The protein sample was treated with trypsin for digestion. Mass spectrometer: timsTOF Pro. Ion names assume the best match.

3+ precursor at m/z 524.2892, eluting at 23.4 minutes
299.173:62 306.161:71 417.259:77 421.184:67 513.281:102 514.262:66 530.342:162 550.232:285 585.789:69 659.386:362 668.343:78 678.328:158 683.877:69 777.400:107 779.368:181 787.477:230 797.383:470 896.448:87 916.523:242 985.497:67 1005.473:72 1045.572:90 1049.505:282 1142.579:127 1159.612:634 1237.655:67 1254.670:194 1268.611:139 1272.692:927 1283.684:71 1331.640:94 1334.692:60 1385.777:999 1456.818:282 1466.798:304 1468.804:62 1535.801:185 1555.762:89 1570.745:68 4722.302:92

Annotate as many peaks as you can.
y3 at 417.259, y4 at 530.342, y5 at 659.386, y6 at 787.477, y7 at 916.523, y8 at 1045.572, y9 at 1159.612, y10 at 1272.692, y11 at 1385.777, y12 at 1456.818, b3 at 299.173, y9-NH3 at 1142.579

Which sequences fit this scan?
NALLNEEKELNKR
Probability: 99%
Could also be: none

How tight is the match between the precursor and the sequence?
Calc. m/z 524.2898, error -1.1 ppm.

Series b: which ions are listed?
b3.